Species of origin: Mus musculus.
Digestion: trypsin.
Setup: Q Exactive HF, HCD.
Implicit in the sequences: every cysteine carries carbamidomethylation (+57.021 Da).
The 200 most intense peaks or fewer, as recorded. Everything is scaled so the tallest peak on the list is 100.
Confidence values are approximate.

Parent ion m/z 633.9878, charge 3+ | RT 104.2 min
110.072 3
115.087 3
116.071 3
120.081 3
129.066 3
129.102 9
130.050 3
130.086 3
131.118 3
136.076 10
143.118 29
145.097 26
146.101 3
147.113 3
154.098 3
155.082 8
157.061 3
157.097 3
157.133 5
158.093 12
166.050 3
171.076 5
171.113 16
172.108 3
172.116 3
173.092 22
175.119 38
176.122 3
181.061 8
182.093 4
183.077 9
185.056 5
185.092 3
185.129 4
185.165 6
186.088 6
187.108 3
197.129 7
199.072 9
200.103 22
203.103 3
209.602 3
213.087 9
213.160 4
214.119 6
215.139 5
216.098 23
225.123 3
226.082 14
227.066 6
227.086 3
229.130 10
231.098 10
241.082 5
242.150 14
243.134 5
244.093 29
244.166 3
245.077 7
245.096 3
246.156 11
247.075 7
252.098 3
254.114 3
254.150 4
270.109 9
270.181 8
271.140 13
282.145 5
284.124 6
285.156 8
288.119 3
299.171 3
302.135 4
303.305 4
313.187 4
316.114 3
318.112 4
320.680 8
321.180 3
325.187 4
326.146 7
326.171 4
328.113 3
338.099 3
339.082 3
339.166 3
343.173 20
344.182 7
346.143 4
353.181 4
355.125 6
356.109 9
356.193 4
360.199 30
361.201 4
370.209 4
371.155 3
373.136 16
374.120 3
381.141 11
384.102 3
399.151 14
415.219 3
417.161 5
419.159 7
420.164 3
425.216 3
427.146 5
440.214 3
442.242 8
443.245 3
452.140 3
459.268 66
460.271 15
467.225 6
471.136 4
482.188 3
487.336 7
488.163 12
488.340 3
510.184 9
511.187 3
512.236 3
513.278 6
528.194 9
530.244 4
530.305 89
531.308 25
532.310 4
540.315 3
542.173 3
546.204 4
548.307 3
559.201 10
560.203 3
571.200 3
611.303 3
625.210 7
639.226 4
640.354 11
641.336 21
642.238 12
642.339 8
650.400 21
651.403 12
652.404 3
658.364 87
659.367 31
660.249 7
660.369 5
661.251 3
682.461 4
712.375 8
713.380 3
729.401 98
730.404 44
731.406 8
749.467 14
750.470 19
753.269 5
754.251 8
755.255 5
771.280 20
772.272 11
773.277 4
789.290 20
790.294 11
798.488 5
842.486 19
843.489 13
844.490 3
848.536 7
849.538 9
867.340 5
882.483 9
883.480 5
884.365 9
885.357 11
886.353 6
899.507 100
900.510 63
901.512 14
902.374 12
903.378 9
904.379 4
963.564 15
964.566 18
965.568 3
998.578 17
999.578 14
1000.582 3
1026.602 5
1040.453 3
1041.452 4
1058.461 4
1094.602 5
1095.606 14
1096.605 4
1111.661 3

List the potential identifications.
1. NEEDATELVGLAQAVNAR (0.99)

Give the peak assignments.
int VG-CO (129.102) | int GL-CO (143.118) | int AT-CO (145.097) | int AT-CO 13C (146.101) | int AT-H2O (155.082) | int VG (157.097) | int LA-CO (157.133) | y1-NH3 (158.093) | int GL (171.113) | int AQ-CO (172.108) | int GL 13C (172.116) | int AT (173.092) | y1 (175.119) | y1 13C (176.122) | int LA (185.129) | int LV-CO (185.165) | int NA (186.088) | int AQ (200.103) | int TE-CO (203.103) | int TE-H2O (213.087) | int LV (213.160) | int VN (214.119) | int EL-CO (215.139) | a2 (216.098) | int EL-H2O (225.123) | b2-H2O (226.082) | b2-NH3 (227.066) | b2-H2O 13C (227.086) | y2-NH3 (229.130) | int TE (231.098) | int GLA (242.150) | int EL (243.134) | b2 (244.093) | int ED (245.077) | b2 13C (245.096) | y2 (246.156) | int DAT-H2O (270.109) | int LVG (270.181) | int AQA (271.140) | int ATE-H2O (284.124) | int AVN (285.156) | int DAT (288.119) | int QAV (299.171) | int ATE (302.135) | int LAQ (313.187) | int EDA (316.114) | int TEL-H2O (326.171) | y3-NH3 (343.173) | int TEL (344.182) | b3-H2O (355.125) | b3-NH3 (356.109) | int AVNA (356.193) | y3 (360.199) | y3 13C (361.201) | int GLAQ (370.209) | b3 (373.136) | int EED (374.120) | int ATEL (415.219) | int EDAT (417.161) | y4-NH3 (442.242) | y4-NH3 13C (443.245) | y4 (459.268) | y4 13C (460.271) | b4-NH3 (471.136) | b4 (488.163) | y5-NH3 (513.278) | y5 (530.305) | y5 13C (531.308) | y5 13C2 (532.310) | b5-NH3 (542.173) | b5 (559.201) | b5 13C (560.203) | y6-NH3 (641.336) | b6-H2O (642.238) | y6-NH3 13C (642.339) | y6 (658.364) | y6 13C (659.367) | b6 (660.249) | y6 13C2 (660.369) | b6 13C (661.251) | y7-NH3 (712.375) | y7-NH3 13C (713.380) | y7 (729.401) | y7 13C (730.404) | y7 13C2 (731.406) | b7-H2O (771.280) | b7 (789.290) | b7 13C (790.294) | y8 (842.486) | y8 13C (843.489) | y8 13C2 (844.490) | y9-NH3 (882.483) | y9-NH3 13C (883.480) | b8-H2O (884.365) | y9 (899.507) | y9 13C (900.510) | y9 13C2 (901.512) | b8 (902.374) | b8 13C (903.378) | b8 13C2 (904.379) | y10 (998.578) | y10 13C (999.578) | y10 13C2 (1000.582) | b10-H2O (1040.453) | b10-H2O 13C (1041.452) | b10 (1058.461) | y11 (1111.661)

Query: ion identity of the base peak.
It is y9 at m/z 899.507: the last 9 residues (GLAQAVNAR), charge 1+.

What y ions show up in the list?
y1, y2, y3, y4, y5, y6, y7, y8, y9, y10 and y11.

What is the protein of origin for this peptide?
Ubiquitin-like modifier-activating enzyme 1 (Uba1, Q02053), residues 351 to 368.

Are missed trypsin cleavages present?
The peptide contains none.